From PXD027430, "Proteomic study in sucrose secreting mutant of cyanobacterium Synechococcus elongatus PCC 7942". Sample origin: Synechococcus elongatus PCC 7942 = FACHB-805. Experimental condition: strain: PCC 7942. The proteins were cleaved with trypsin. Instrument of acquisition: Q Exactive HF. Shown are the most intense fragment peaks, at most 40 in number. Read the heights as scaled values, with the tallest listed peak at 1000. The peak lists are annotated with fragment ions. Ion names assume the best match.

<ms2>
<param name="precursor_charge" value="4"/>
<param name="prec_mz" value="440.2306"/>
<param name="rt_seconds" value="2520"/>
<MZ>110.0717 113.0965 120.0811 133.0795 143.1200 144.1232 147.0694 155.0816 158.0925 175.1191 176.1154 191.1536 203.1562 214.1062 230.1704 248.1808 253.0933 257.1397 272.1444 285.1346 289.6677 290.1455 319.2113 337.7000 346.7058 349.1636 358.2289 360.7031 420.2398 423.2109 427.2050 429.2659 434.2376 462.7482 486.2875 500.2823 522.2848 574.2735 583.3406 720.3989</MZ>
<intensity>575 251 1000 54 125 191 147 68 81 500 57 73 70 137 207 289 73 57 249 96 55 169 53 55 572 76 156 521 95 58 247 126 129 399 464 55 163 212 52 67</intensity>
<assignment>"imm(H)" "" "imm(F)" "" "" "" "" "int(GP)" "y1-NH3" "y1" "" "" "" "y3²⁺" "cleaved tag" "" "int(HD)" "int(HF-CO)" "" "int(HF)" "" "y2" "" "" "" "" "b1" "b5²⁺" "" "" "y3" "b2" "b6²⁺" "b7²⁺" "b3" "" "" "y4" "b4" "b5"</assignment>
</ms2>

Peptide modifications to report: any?
Yes, it is modified: a TMT 6/10/11-plex tag on the N-terminus.

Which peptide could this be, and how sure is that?
1) [+229.1629]-QAGPHFGFIFHDR (confident)

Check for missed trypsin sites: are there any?
No, none.

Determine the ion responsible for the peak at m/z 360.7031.
The ion b5²⁺ gives the peak at m/z 360.7031; it corresponds to the first 5 residues (QAGPH), charge 2+.

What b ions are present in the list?
b1, b2, b3, b4, b5, b6 and b7.

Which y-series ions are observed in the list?
y1, y2, y3 and y4.